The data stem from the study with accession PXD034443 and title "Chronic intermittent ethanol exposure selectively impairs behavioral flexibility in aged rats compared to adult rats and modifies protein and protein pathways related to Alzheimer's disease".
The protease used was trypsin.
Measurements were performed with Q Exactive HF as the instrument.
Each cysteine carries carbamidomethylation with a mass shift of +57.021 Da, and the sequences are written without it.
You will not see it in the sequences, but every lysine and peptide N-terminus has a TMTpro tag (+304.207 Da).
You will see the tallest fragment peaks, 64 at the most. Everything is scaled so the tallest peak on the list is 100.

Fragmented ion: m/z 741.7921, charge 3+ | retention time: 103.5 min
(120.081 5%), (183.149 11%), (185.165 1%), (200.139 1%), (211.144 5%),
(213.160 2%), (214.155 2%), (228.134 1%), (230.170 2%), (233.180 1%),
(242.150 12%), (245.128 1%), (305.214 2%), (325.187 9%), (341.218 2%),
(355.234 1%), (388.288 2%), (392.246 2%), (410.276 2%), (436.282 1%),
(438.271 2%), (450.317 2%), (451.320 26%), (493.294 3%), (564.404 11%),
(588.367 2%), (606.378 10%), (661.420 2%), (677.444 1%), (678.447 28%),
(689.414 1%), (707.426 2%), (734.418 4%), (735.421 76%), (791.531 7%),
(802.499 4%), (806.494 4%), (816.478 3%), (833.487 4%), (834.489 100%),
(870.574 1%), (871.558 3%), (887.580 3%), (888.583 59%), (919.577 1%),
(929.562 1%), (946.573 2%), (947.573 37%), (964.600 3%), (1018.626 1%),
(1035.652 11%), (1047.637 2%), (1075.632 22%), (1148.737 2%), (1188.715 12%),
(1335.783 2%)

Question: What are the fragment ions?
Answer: 451.320 y1 | 564.404 y2 | 678.447 y3 | 791.531 y4 | 888.583 y5 | 1035.652 y6 | 1148.737 y7 | 392.246 b1 | 493.294 b2 | 606.378 b3 | 735.421 b4 | 834.489 b5 | 947.573 b6 | 1075.632 b7 | 1188.715 b8 | 1335.783 b9 | 661.420 y3-NH3 | 871.558 y5-NH3 | 436.282 y5-NH3²⁺ | 1018.626 y6-NH3 | 588.367 b3-H2O | 816.478 b5-H2O | 929.562 b6-H2O | 707.426 a4 | 806.494 a5 | 919.577 a6 | 1047.637 a7 | 183.149 int PI-CO | 185.165 int VL-CO | 200.139 int IN-CO | 211.144 int PI | 213.160 int VL | 214.155 int LQ-CO | 228.134 int IN | 242.150 int LQ | 245.128 int FP | 325.187 int PIN | 341.218 int VLQ | 355.234 int LQL | 438.271 int PINI | 120.081 Imm-F | 305.214 cleaved tag

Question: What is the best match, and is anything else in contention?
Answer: STLEVLQLFPINIK, 99%

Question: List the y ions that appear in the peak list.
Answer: y1, y2, y3, y4, y5, y6 and y7.

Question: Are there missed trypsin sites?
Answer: No missed cleavages.

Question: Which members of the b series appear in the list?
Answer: b1, b2, b3, b4, b5, b6, b7, b8 and b9.

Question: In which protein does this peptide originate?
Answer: E3 ubiquitin-protein ligase UBR4 (Ubr4, Q2TL32), residues 2139 to 2152 (other genes whose proteins hold it: 1).